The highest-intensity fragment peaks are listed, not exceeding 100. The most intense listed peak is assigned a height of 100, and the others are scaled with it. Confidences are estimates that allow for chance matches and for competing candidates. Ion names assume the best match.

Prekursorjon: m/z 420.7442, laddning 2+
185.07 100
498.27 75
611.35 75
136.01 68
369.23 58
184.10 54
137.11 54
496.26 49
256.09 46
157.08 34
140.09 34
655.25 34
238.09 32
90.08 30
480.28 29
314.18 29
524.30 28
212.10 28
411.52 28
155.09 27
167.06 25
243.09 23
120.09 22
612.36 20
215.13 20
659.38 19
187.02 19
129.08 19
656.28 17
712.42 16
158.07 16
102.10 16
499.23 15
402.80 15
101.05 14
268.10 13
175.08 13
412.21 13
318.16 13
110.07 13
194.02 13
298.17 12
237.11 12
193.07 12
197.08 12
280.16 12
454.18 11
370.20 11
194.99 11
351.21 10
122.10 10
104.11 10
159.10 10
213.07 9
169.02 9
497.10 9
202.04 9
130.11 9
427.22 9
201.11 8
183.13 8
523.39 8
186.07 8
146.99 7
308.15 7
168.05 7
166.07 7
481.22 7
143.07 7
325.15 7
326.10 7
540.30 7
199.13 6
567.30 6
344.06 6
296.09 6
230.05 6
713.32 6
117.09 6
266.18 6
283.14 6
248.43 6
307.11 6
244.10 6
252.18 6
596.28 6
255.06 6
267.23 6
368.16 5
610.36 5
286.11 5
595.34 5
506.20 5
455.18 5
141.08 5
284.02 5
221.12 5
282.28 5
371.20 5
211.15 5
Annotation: y(1) = 185.07 | y(2) = 256.09 | y(3) = 369.23 | y(4) = 498.27 | y(5) = 611.35 | y(6) = 712.42 | b(2) = 230.05 | y(1)-18 = 167.06 | y(2)-18 = 238.09 | y(3)-18 = 351.21 | y(4)-18 = 480.28 | b(2)-18 = 212.10 | b(3)-18 = 325.15 | b(4)-18 = 454.18 | b(5)-18 = 567.30 | a(1) = 101.05 | a(2) = 202.04 | y(3) iso1 = 370.20 | y(4) iso1 = 499.23 | y(5) iso1 = 612.36 | y(6) iso1 = 713.32
Possible identities: {"QTLELAR(+10.01)": 0.75, "QTLEIAR(+10.01)": 0.25}
The sequence fits with Ile and with Leu.

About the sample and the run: Organism of origin: Homo sapiens. Recorded on Orbitrap Fusion. Fragment m/z values are accurate only to about 0.5.